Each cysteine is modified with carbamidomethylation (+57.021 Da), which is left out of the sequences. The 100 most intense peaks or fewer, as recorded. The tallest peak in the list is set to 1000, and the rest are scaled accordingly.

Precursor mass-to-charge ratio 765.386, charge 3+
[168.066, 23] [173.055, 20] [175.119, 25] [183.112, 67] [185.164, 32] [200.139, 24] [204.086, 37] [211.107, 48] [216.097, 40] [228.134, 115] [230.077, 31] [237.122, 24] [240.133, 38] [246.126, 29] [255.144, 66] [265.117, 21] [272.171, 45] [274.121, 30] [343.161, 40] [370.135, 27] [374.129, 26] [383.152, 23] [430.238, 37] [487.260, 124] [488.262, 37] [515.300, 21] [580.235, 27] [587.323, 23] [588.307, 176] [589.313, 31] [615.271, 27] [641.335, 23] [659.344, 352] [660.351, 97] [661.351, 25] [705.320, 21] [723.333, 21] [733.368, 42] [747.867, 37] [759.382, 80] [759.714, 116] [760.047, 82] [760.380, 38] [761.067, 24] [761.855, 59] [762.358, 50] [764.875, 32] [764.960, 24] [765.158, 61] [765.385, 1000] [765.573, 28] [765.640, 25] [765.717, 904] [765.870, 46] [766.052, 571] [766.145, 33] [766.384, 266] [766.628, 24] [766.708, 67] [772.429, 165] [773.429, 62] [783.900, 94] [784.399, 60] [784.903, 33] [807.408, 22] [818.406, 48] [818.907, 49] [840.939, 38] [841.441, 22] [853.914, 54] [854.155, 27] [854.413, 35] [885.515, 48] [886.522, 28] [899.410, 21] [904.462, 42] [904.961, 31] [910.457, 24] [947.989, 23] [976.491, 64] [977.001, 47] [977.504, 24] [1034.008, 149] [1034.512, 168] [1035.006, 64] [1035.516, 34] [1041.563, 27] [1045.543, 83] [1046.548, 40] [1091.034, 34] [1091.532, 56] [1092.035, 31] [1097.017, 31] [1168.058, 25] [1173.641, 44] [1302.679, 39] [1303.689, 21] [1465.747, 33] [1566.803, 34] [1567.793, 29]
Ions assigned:
m/z 175.12: y(1) +R
m/z 272.17: y(2) +P
m/z 430.24: y(4) +GT
m/z 487.26: y(5) +G
m/z 588.31: y(6) +T
m/z 659.34: y(7) +A
m/z 772.43: y(8) +I
m/z 885.52: y(9) +L
m/z 1045.54: y(10) +C
m/z 1173.64: y(11) +K
m/z 587.32: y(11)²⁺
m/z 1302.68: y(12) +E
m/z 1465.75: y(13) +Y
m/z 733.37: y(13)²⁺
m/z 1566.80: y(14) +T
m/z 783.90: y(14)²⁺
m/z 947.99: y(17)²⁺ +SQI
m/z 976.49: y(18)²⁺ +G
m/z 1034.01: y(19)²⁺ +D
m/z 1091.03: y(20)²⁺ +N
m/z 228.13: b(2) +LN
m/z 343.16: b(3) +D
m/z 615.27: b(6) +GSQ
m/z 705.32: b(12)²⁺
m/z 761.86: b(13)²⁺ +L
m/z 818.41: b(14)²⁺ +I
m/z 853.91: b(15)²⁺ +A
m/z 255.14: y(2)-NH3
m/z 641.34: y(7)-H2O
m/z 211.11: b(2)-NH3
m/z 383.15: b(4)-NH3
m/z 200.14: a(2)
m/z 759.38: parent-H2O³⁺
m/z 765.39: parent³⁺
m/z 173.06: internal DG
m/z 216.10: internal SQ
m/z 230.08: internal ND
m/z 237.12: internal TY-CO
m/z 246.13: internal CL-CO
m/z 265.12: internal TY
m/z 274.12: internal CL
m/z 374.13: internal NDGS
m/z 515.30: internal KCLI
m/z 488.26: y(5)+i
m/z 589.31: y(6)+i
m/z 660.35: y(7)+i
m/z 661.35: y(7)+2i
m/z 759.71: parent-H2O³⁺+i
m/z 760.05: parent-H2O³⁺+2i
m/z 760.38: parent-H2O³⁺+3i
m/z 762.36: b(13)²⁺+i
m/z 765.72: parent³⁺+i
m/z 766.05: parent³⁺+2i
m/z 766.38: parent³⁺+3i
m/z 773.43: y(8)+i
m/z 784.40: y(14)²⁺+i
m/z 784.90: y(14)²⁺+2i
m/z 818.91: b(14)²⁺+i
m/z 854.41: b(15)²⁺+i
m/z 886.52: y(9)+i
m/z 977.00: y(18)²⁺+i
m/z 977.50: y(18)²⁺+2i
m/z 1034.51: y(19)²⁺+i
m/z 1035.01: y(19)²⁺+2i
m/z 1035.52: y(19)²⁺+3i
m/z 1046.55: y(10)+i
m/z 1091.53: y(20)²⁺+i
m/z 1092.04: y(20)²⁺+2i
m/z 1303.69: y(12)+i
m/z 1567.79: y(14)+i
Candidate: LNDGSQITYEKCLIATGGTPR
Match confidence: 99%
Chemical formula: C97H160N28O34S; Explained intensity: 87%; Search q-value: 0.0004; Order taken from the database: S5-Q6, G18-T19

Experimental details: The peptides come from proteins digested with trypsin. Frag. method: HCD.